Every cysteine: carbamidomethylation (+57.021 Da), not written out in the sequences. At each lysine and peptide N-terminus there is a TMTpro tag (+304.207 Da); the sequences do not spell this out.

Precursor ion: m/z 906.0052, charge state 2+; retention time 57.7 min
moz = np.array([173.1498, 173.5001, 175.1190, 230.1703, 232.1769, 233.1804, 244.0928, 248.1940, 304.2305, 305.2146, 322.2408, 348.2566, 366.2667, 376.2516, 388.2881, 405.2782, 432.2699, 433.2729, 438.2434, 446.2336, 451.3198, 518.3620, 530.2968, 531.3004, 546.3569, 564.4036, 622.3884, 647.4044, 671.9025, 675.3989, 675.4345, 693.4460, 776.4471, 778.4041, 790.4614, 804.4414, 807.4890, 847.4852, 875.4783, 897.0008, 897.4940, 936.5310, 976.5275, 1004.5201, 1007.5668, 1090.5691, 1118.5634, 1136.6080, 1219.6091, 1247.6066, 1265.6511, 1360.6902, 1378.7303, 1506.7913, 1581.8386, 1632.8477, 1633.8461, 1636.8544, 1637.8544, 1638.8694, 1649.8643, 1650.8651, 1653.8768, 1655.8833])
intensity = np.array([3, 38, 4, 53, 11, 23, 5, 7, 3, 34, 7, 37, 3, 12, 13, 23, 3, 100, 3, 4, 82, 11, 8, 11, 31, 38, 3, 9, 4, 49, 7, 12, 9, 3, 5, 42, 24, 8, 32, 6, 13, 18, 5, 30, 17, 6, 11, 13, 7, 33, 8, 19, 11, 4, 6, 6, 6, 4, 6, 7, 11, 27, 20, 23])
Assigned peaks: 451.3198 (y(1) +K); 564.4036 (y(2) +L); 693.4460 (y(3) +E); 807.4890 (y(4) +N); 936.5310 (y(5) +E); 1007.5668 (y(6) +A); 1136.6080 (y(7) +E); 1265.6511 (y(8) +E); 1378.7303 (y(9) +L); 433.2729 (b(1) +Q); 546.3569 (b(2) +L); 675.3989 (b(3) +E); 804.4414 (b(4) +E); 875.4783 (b(5) +A); 1004.5201 (b(6) +E); 1118.5634 (b(7) +N); 1247.6066 (b(8) +E); 1360.6902 (b(9) +L); 675.4345 (y(3)-H2O); 790.4614 (y(4)-NH3); 405.2782 (a(1)); 518.3620 (a(2)); 647.4044 (a(3)); 776.4471 (a(4)); 847.4852 (a(5)); 976.5275 (a(6)); 1090.5691 (a(7)); 1219.6091 (a(8)); 897.0008 (prec-H2O²⁺); 897.4940 (prec-NH3²⁺); 244.0928 (internal EN); 305.2146 (tag ion)
Leading candidate: QLEEAENELK [firm]
PTMs: only the fixed ones | Molecular formula: C66[13C]14H133N15[15N]4O27 | Explained intensity: 66% | Backbone bonds with an ion: 9 of 9 | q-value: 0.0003

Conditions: Species: Rattus norvegicus. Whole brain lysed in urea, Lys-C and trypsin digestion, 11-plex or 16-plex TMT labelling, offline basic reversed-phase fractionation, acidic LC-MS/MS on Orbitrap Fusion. Conditions of this sample: material: whole brain. Digestion was done with trypsin. Fragment spectra were generated by HCD and measured on Orbitrap Fusion.